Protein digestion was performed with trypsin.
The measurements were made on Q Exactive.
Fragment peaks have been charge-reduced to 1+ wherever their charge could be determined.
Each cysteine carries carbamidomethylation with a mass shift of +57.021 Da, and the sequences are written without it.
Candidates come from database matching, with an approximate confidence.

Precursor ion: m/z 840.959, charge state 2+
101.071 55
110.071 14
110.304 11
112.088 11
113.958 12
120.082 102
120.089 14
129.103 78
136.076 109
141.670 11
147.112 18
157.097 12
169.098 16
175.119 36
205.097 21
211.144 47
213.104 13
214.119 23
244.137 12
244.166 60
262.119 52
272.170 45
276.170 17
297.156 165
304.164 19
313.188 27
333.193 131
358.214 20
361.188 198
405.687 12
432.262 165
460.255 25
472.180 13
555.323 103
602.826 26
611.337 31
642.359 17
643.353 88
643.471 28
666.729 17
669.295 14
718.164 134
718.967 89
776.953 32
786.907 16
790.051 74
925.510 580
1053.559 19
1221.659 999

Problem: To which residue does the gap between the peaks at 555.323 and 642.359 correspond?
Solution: Between the peaks lies a gap of 87.036, matching serine (S), for which the residue mass is 87.032.

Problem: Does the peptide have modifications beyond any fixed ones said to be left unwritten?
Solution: No.

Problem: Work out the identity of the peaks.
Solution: y1+ at 175.119, y5+ at 555.323, y6+ at 642.359, y9+ at 925.510, y10+ at 1053.559, y12+ at 1221.659, y12++ at 611.337, b2+ at 157.097, b3+ at 304.164, b4+ at 361.188, b5+ at 460.255, y12-NH3++ at 602.826, a2+ at 129.103, a3+ at 276.170, a4+ at 333.193, a5+ at 432.262, int. PA at 169.098, int. GF at 205.097, int. GFG at 262.119, int. PAQ at 297.156, Q immonium at 101.071, R-NH3 immonium at 112.088, F immonium at 120.082

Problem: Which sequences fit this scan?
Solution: VGFGVPAQPVSSPPSVR, 0.99